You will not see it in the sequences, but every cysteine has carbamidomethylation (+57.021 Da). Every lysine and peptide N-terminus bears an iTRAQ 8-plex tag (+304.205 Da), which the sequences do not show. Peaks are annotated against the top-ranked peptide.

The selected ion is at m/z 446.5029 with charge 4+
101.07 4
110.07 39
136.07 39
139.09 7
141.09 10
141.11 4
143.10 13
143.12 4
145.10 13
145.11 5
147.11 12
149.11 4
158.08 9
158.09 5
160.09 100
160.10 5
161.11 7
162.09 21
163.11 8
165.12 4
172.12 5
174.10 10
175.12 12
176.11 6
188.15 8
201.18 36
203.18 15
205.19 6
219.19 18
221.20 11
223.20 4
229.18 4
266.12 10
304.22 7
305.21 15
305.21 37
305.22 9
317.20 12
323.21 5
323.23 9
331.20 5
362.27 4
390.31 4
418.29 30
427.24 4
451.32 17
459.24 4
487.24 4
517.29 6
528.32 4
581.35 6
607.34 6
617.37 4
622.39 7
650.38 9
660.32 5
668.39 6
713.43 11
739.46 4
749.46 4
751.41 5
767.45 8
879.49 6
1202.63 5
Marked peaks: {"immonium H": 110.07, "immonium Y": 136.07, "b1": 418.29, "y1": 451.32, "b3-H2O": 650.38, "b4": 767.45, "y3": 622.39, "b3": 668.39, "b2": 581.35, "y5": 879.49, "y8": 1202.63, "y4": 751.41, "a4": 739.46, "a1": 390.31, "b4-H2O": 749.46, "immonium Q": 101.07}
Suggested sequence: LYSVHQEGNK, 99%
Mods: only the fixed ones | Calculated mass: 1781.9886 Da | Share of listed intensity explained: 27% | Residues the ladder does not order: G8-N9

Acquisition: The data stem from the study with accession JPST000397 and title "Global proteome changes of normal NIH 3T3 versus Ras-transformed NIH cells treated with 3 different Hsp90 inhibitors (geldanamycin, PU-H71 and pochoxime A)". Species of origin: Mus musculus. Digest: trypsin. Acquisition instrument: TripleTOF 5600.